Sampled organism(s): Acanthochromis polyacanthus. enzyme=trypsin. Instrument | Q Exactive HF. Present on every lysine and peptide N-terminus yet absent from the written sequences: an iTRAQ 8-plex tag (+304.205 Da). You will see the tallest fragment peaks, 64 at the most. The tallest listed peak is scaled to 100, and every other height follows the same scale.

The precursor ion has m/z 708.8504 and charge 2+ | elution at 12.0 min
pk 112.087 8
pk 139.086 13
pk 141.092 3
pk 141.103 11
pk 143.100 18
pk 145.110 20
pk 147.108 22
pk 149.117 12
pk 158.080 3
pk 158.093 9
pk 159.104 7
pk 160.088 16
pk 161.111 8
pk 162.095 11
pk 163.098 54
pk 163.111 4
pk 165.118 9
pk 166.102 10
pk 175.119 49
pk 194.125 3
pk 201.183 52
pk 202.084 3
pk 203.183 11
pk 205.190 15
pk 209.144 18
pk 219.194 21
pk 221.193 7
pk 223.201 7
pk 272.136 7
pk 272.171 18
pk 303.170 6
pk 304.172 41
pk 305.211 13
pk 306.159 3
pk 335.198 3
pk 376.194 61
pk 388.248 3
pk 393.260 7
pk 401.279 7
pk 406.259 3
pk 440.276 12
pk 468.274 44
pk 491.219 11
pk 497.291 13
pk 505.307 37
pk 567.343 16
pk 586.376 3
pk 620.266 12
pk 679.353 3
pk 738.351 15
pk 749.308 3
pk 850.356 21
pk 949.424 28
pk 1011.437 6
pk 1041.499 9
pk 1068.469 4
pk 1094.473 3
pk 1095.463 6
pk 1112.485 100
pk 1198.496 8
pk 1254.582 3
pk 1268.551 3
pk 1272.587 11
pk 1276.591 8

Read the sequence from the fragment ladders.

Precursor: m/z 708.8504; charge: 2+; neutral mass: 1415.686 Da.

y series read C-terminus first; origin at water plus a proton (19.018):
y1 175.119: +156.101 = R
y3 376.194: +201.075 = tentatively N + S, order unknown
y4 491.219: +115.025 = D
y5 620.266: +129.047 = E
y6 749.308: +129.042 = E
y7 850.356: +101.048 = T
y8 949.424: +99.068 = V
Delta mass, final y ion to intact peptide (MH+): 467.27 = Y with the terminal +304.21

b series | from N-terminus | start H+ (1.007):
b1 468.274: +467.267 = Y with the terminal +304.21
b2 567.343: +99.069 = V
b? 1041.499: +474.156 = residues not identified by this step
Interval from the last b ion to the full peptide (MH+ less H2O): 357.18 = residues not identified by this step

Partial sequence: YVTEED{201.075}R.

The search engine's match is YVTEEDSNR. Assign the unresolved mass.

- SN: calculated 201.075, observed 201.075
Calculated mass 1415.684 Da; observed 1415.686 Da.

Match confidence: 99%
Labelled peaks: 112.09 imm(R-NH3); 158.09 y1-NH3+; 175.12 y1+; 272.14 y2-NH3+; 305.21 whole tag; 376.19 y3+; 440.28 a1+; 468.27 b1+; 491.22 y4+; 567.34 b2+; 620.27 y5+; 749.31 y6+; 850.36 y7+; 949.42 y8+; 1041.50 b6+